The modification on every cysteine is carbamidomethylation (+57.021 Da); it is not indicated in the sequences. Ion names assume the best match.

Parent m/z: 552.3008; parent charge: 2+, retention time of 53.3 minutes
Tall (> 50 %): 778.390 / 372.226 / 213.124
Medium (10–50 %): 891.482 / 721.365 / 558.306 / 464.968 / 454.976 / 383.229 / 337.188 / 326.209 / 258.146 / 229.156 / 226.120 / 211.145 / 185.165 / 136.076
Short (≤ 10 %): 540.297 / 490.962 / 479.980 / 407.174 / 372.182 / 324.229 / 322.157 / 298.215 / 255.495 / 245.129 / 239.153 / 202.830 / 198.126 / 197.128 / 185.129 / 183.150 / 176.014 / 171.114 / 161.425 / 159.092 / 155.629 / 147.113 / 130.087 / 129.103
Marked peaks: 129.103 [y1-H2O], 130.087 [y1-NH3], 136.076 [imm(Y)], 147.113 [y1], 159.092 [imm(W)], 171.114 [internal-LG], 185.129 [a2], 198.126 [internal-PQ-CO], 213.124 [b2], 226.120 [internal-PQ], 258.146 [y2-NH3], 298.215 [a3], 326.209 [b3], 372.226 [y3], 383.229 [b4], 407.174 [internal-GYW], 540.297 [y4-H2O], 558.306 [y4], 721.365 [y5], 778.390 [y6], 891.482 [y7]
Ranked matches: {"(+42.01)-AVLGYWPQK": "firm"}
Modified residues: acetylation on the N-terminus
Calculated monoisotopic mass: 1102.5811 Da
Precursor error: +5.4 ppm
Cleavages seen: 6 of 8
Species: Homo sapiens
Observed mass: 1102.587 Da
Residues whose order the peaks leave open: A1-V2, P7-Q8

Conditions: Origin (species): Homo sapiens. The technique used to fragment the peptides was HCD.